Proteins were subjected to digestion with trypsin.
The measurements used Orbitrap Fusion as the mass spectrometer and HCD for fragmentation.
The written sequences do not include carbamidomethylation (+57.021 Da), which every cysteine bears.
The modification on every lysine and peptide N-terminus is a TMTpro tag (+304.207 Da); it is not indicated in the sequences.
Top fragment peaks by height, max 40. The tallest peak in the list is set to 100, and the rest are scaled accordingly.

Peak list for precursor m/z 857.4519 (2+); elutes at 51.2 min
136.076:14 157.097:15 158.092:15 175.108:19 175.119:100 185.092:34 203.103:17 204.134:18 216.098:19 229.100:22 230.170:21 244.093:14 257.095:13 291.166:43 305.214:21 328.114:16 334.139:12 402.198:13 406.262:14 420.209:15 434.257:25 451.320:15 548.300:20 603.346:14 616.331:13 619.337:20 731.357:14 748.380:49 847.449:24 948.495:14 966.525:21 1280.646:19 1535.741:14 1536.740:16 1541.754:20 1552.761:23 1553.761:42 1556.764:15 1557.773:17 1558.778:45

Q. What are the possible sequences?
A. ENAEVTYSLLDR
Probability correct: 99%
Could also be: none close

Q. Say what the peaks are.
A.
  175.119 y1
  603.346 y5
  966.525 y8
  1280.646 y11
  434.257 b1
  548.300 b2
  619.337 b3
  748.380 b4
  847.449 b5
  948.495 b6
  158.092 y1-NH3
  731.357 b4-NH3
  406.262 a1
  136.076 immonium Y
  305.214 tag ion

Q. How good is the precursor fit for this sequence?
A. Theoretical m/z = 857.4526, thus error = -0.8 ppm.